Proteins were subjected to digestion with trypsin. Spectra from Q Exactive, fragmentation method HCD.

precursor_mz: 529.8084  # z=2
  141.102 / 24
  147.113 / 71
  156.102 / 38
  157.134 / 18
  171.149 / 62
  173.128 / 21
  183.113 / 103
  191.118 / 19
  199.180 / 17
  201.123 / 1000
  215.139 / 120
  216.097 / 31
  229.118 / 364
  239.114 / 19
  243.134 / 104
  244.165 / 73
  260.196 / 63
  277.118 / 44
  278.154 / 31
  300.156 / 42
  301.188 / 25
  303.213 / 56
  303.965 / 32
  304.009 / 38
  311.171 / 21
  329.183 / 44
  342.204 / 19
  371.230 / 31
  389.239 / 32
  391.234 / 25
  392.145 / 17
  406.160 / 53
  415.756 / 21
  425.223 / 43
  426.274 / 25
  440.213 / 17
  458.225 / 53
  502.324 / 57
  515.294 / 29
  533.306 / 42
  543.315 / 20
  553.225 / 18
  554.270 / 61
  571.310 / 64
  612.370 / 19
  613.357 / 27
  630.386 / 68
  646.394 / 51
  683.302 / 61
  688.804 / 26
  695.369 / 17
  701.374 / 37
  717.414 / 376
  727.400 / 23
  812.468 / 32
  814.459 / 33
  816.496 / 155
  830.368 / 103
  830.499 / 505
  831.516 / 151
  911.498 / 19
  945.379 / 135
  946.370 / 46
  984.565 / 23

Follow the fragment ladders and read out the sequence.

Taking the precursor at m/z 529.8084 with its charge of 2+, we get a neutral mass of 1057.602 Da.

y ladder from the C-terminus, baseline water + proton = 19.018:
y1 147.113: +128.095 = K
y2 260.196: +113.083 = L/I
y3 389.239: +129.043 = E
y4 502.324: +113.085 = L/I
y5 630.386: +128.062 = Q
y6 717.414: +87.028 = S
y7 830.499: +113.085 = L/I
The whole peptide (MH+) lies 228.11 above the last y ion, matching perhaps D + L/I, or E + V, or M + P (order unknown)

b series, N-terminal residue first, counted from a proton (1.007):
b2 229.118: +228.111 = perhaps D + L/I, or E + V, or M + P (order unknown)
b3 342.204: +113.086 = L/I

Reading, N- to C-terminus: [228.111]LSQLELK (unresolved stretches are given as masses). Leu and Ile weigh the same, so both are written L.

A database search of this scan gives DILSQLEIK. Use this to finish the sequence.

228.111 = DI (calculated 228.111)
Calculated mass 1057.602 Da; observed 1057.602 Da.

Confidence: 99%
Identified fragments: 147.113 (y1), 201.123 (a2), 215.139 (internal LE-CO), 216.097 (internal SQ), 229.118 (b2), 243.134 (internal LE), 260.196 (y2), 311.171 (internal LSQ-H2O), 329.183 (internal LSQ), 342.204 (b3), 371.230 (y3-H2O), 389.239 (y3), 415.756 (y7++), 458.225 (internal SQLE), 502.324 (y4), 612.370 (y5-H2O), 613.357 (y5-NH3), 630.386 (y5), 717.414 (y6), 830.499 (y7)